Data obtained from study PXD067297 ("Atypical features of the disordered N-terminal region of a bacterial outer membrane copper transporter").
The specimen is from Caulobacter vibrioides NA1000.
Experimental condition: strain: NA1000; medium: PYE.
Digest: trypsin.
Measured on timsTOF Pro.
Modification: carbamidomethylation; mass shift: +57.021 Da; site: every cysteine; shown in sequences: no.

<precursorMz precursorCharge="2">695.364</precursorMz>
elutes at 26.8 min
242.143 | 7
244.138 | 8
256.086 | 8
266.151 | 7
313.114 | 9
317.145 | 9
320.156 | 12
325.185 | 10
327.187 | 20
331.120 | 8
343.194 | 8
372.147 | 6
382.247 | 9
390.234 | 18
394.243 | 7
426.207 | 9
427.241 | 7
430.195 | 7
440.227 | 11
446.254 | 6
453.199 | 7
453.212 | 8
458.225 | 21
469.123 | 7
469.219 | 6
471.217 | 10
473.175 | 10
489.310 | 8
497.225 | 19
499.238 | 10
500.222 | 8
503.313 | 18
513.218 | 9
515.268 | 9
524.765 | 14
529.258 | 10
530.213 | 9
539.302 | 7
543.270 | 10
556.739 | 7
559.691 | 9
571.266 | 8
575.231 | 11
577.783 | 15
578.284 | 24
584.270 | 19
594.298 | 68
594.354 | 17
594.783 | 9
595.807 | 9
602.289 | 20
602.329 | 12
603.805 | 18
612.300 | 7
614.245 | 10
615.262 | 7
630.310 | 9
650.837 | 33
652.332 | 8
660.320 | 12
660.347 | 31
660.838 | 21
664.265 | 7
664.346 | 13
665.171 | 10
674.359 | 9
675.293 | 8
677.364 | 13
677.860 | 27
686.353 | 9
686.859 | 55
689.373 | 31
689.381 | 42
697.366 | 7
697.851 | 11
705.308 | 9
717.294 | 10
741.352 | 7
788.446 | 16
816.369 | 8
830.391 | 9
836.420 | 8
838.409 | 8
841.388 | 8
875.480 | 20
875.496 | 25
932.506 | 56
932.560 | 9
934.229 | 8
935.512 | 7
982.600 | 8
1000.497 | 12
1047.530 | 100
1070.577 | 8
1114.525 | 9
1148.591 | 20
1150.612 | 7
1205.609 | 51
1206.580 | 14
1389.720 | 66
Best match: ALGTDGSVDAITAAK
Conf.: 99%
Lower-ranked matches: none
Modified residues: none; Chemical formula: C58H100N16O23; Calculated monoisotopic mass: 1388.7147 Da; Explained intensity: 46%; Backbone bonds with an ion: 10 of 14; Protein's organism: Caulobacter vibrioides; Precursor neutral mass: 1388.713 Da; Cleavage: one end was not made by the enzyme
Interpreted peaks:
b4-H2O 325.19
b4 343.19
y4 390.23
b5 458.23
y5 503.31
y11-H2O(2+) 515.27
b7-H2O 584.27
y13-H2O(2+) 594.30
y13-NH3(2+) 594.78
b7 602.29
y14-H2O(2+) 650.84
precursor-H2O(2+) 686.35
precursor-NH3(2+) 686.86
y7 689.38
y8 788.45
b9 816.37
y9 875.48
y10 932.51
b11 1000.50
y11 1047.53
y12 1148.59
y13 1205.61
precursor 1389.72